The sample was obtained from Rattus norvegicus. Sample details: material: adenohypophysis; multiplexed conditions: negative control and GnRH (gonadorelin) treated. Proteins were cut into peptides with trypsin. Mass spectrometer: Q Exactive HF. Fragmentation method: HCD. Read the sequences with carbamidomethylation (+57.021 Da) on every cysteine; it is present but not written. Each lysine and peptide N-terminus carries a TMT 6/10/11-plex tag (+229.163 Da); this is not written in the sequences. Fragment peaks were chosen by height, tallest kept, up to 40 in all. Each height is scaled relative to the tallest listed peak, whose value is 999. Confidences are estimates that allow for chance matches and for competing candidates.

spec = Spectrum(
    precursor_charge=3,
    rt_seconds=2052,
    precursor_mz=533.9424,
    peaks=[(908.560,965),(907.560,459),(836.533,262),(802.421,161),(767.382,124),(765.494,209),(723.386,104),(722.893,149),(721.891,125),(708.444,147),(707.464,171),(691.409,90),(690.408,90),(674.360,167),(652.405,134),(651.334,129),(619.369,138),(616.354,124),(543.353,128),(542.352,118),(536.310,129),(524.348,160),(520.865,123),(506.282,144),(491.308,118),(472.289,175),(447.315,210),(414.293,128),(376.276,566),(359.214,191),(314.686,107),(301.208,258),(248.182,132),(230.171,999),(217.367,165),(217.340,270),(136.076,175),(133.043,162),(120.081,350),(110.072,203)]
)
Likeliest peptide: ESLDQFDCK
Estimated probability: 0.99
PTMs: only the fixed ones
Monoisotopic mass: 1598.8016 Da
Mass error: +2.4 ppm
Explained intensity: 33%
Organism: Rattus norvegicus
Measured neutral mass: 1598.805 Da
Residues the ladder does not order: S2-D4
Explained peaks: 376.28: y1, 536.31: y2, 651.33: y3, 359.21: b1, 674.36: b4, 802.42: b5, 120.08: F immonium, 133.04: C(cam) immonium, 230.17: intact tag